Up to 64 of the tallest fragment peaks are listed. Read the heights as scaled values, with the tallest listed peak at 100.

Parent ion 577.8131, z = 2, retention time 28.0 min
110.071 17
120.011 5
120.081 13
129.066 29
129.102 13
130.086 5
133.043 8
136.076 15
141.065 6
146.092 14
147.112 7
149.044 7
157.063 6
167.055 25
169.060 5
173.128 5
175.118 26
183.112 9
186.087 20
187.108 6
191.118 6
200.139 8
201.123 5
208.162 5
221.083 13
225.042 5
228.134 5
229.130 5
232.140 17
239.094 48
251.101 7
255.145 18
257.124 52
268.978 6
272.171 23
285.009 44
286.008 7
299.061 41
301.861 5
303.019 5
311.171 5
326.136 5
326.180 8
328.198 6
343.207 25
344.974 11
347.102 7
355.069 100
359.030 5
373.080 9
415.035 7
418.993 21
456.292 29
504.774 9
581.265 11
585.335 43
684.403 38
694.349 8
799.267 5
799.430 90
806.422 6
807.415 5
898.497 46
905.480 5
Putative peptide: AGQVDVELAPR (99%)
Modified residues: none
Elemental formula: C49H83N15O17
Theoretical neutral mass: 1153.6091 Da
Precursor error: +2.2 ppm
Bond coverage: 9 of 10
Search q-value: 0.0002
Precursor neutral mass: 1153.612 Da
Residues whose order the peaks leave open: A1-G2
Matched peaks:
110.071 17 ?
120.011 5 ?
120.081 13 ?
129.066 29 b2
129.102 13 ?
130.086 5 ?
133.043 8 ?
136.076 15 ?
141.065 6 ?
146.092 14 ?
147.112 7 ?
149.044 7 ?
157.063 6 ?
167.055 25 ?
169.060 5 ?
173.128 5 ?
175.118 26 y1
183.112 9 ?
186.087 20 internal GQ
187.108 6 ?
191.118 6 ?
200.139 8 internal QV-28
201.123 5 ?
208.162 5 ?
221.083 13 ?
225.042 5 ?
228.134 5 internal QV
229.130 5 a3
232.140 17 ?
239.094 48 ?
251.101 7 ?
255.145 18 y2-17
257.124 52 b3
268.978 6 ?
272.171 23 y2
285.009 44 ?
286.008 7 ?
299.061 41 ?
301.861 5 ?
303.019 5 ?
311.171 5 ?
326.136 5 ?
326.180 8 y3-17
328.198 6 ?
343.207 25 y3
344.974 11 ?
347.102 7 ?
355.069 100 ?
359.030 5 ?
373.080 9 ?
415.035 7 ?
418.993 21 ?
456.292 29 y4
504.774 9 y9-18^2
581.265 11 ?
585.335 43 y5
684.403 38 y6
694.349 8 ?
799.267 5 ?
799.430 90 y7
806.422 6 ?
807.415 5 ?
898.497 46 y8
905.480 5 ?

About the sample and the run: The proteins underwent trypsin digestion. Instrument: Q Exactive, HCD.